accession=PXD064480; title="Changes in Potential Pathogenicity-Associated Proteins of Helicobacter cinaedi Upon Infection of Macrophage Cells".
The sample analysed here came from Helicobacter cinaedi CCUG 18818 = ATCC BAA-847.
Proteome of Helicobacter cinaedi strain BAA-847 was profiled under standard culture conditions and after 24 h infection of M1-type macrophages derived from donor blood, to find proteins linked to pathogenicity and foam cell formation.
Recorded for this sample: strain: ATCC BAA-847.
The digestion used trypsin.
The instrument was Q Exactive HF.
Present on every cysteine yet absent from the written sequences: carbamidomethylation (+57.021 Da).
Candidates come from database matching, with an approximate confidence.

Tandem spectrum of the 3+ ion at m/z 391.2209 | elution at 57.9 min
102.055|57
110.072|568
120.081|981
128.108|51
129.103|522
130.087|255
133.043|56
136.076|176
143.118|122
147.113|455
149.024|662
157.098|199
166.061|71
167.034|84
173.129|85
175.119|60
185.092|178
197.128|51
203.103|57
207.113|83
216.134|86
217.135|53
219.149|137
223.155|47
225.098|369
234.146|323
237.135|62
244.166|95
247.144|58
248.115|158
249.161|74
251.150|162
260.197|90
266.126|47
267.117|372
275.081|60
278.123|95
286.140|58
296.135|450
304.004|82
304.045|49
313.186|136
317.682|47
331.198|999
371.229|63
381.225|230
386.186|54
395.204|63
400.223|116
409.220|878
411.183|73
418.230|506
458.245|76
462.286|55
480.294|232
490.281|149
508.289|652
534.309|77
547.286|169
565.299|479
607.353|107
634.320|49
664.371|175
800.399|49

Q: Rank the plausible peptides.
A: HSALVVFSPSK
Conf.: 0.99

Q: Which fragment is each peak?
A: 147.113 (y1+), 234.146 (y2+), 331.198 (y3+), 418.230 (y4+), 565.299 (y5+), 664.371 (y6+), 225.098 (b2+), 296.135 (b3+), 409.220 (b4+), 508.289 (b5+), 607.353 (b6+), 129.103 (y1-H2O+), 130.087 (y1-NH3+), 216.134 (y2-H2O+), 313.186 (y3-H2O+), 157.098 (y3-H2O++), 400.223 (y4-H2O+), 547.286 (y5-H2O+), 278.123 (b3-H2O+), 490.281 (b5-H2O+), 381.225 (a4+), 480.294 (a5+), 185.092 (internal SP), 219.149 (internal VF-CO), 247.144 (internal VF), 371.229 (internal SALV), 110.072 (imm(H)), 120.081 (imm(F))